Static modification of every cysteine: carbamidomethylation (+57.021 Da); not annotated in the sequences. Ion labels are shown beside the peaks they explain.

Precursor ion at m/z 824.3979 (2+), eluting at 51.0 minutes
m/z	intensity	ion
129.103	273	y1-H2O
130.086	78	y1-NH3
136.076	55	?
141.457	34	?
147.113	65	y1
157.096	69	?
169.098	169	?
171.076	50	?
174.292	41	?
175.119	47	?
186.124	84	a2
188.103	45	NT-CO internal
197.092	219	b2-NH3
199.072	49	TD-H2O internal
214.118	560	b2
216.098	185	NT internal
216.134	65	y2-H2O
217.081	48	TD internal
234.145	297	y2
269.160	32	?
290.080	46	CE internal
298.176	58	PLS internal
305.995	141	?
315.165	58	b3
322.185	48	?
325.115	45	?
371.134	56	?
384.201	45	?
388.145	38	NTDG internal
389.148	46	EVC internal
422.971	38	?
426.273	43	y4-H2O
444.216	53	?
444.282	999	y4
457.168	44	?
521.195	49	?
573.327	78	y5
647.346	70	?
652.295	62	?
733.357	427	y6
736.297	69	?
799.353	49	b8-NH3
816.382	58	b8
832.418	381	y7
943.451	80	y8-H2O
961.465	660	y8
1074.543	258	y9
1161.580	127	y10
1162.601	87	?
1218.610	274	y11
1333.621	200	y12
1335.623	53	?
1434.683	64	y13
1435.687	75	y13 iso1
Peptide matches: {"VNTDGSIEVCEPLSK": "secure"}
Formula: C68H114N18O27S | Matched intensity: 82% | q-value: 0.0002 | From protein: DUF1989 domain-containing protein (CD630_06080, Q189F4) | Precursor neutral mass: 1646.781 Da

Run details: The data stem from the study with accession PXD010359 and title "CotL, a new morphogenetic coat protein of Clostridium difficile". Organism: Clostridioides difficile 630. Conditions of this sample: strain: 630; material: spores; extract: total spore proteins, urea 8 M. Digestion protease: trypsin. Instrument: Q Exactive HF; fragmentation: HCD.